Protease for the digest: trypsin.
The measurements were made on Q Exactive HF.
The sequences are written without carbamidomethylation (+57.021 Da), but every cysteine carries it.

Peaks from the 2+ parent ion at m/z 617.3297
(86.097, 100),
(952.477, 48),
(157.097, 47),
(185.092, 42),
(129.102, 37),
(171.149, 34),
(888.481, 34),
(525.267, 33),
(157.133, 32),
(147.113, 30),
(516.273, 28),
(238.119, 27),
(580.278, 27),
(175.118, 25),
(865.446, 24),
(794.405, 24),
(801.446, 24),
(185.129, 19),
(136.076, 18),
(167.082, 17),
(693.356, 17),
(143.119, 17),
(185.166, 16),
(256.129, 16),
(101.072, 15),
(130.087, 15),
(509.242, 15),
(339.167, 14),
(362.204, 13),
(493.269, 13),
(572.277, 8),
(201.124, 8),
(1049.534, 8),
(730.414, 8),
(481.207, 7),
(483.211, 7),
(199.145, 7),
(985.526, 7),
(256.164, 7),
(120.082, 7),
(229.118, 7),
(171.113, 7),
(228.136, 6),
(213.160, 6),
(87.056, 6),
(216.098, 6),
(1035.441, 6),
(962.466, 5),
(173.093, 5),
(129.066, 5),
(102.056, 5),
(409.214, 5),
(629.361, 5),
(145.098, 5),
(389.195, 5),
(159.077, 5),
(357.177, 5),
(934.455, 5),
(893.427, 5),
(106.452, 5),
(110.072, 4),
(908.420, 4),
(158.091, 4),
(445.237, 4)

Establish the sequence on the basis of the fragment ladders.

From precursor m/z 617.3297 and charge 2+, the neutral mass comes to 1232.645 Da.

For the y series, read from the C-terminus and start from water plus a proton (19.018):
y1 147.113: +128.095 = K
y3 362.204: +215.091 = maybe N + T, or Q + S; order not shown
y4 509.242: +147.038 = M(+15.99)
y5 580.278: +71.036 = A
y6 693.356: +113.078 = L/I
y7 794.405: +101.049 = T
y8 865.446: +71.041 = A
y9 952.477: +87.031 = S
y10 1049.534: +97.057 = P
Subtracting the last y ion from MH+: 184.12 = maybe A + L/I; order not shown

That gives [gap 184.12]PSATLAM(ox)[gap 215.091]K; these steps do not settle the rest. Read L as L or I.

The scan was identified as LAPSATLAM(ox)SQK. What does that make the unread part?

LA accounts for the 184.12 gap (calc. 184.121).
SQ accounts for the 215.091 gap (calc. 215.091).
Calculated mass 1232.643 Da; observed 1232.645 Da.

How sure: near certain
Annotation: 147.113 = y1 +K | 362.204 = y3 +SQ | 509.242 = y4 +M(ox) | 580.278 = y5 +A | 693.356 = y6 +L | 794.405 = y7 +T | 865.446 = y8 +A | 952.477 = y9 +S | 1049.534 = y10 +P | 525.267 = y10(2+) | 185.129 = b2 +LA | 129.102 = y1-H2O | 130.087 = y1-NH3 | 445.237 = y4-CH4SO | 629.361 = y6-CH4SO | 730.414 = y7-CH4SO | 389.195 = y7-NH3(2+) | 801.446 = y8-CH4SO | 888.481 = y9-CH4SO | 934.455 = y9-H2O | 985.526 = y10-CH4SO | 493.269 = y10-CH4SO(2+) | 516.273 = y10-H2O(2+) | 157.133 = a2 | 145.098 = int AT-CO | 157.097 = int PS-CO | 159.077 = int SA | 167.082 = int PS-H2O | 173.093 = int AT | 185.092 = int PS | 216.098 = int SQ | 238.119 = int APS-H2O | 256.129 = int APS | 357.177 = int PSAT | 86.097 = immonium L/I | 101.072 = immonium Q